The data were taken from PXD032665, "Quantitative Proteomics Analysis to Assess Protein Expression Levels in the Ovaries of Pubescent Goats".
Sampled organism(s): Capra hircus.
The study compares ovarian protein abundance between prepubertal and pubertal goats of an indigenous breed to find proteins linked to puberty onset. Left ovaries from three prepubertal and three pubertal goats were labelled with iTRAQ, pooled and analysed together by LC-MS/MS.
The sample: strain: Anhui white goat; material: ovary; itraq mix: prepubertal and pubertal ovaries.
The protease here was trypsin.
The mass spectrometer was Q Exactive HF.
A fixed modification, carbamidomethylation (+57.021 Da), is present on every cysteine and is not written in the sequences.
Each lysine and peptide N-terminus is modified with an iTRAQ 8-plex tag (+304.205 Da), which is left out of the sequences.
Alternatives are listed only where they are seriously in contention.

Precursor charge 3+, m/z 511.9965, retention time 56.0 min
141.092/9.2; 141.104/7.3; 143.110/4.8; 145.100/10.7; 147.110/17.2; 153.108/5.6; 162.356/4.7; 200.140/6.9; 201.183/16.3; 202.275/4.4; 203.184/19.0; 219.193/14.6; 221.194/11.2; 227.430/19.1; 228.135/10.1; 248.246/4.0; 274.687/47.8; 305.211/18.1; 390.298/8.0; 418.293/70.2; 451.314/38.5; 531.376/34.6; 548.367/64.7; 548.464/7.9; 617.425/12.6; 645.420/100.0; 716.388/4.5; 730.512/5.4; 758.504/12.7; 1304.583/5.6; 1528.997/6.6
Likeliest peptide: LLNILDPK
Match confidence: high, 99%
Close rivals: none
PTMs: only the fixed ones
Formula: C57[13C]14H124N16[15N]2O18
Error: -4.9 ppm
Matched intensity: 71%
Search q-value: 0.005
Taxon: Capra hircus
Stretches of unproven order: L5-D6
Fragment matches: 451.31: y1 +K | 548.37: y2 +P | 274.69: y2^2 | 418.29: b1 +L | 531.38: b2 +L | 645.42: b3 +N | 758.50: b4 +I | 390.30: a1 | 617.43: a3 | 730.51: a4 | 200.14: int LN-28 | 228.14: int LN | 305.21: intact tag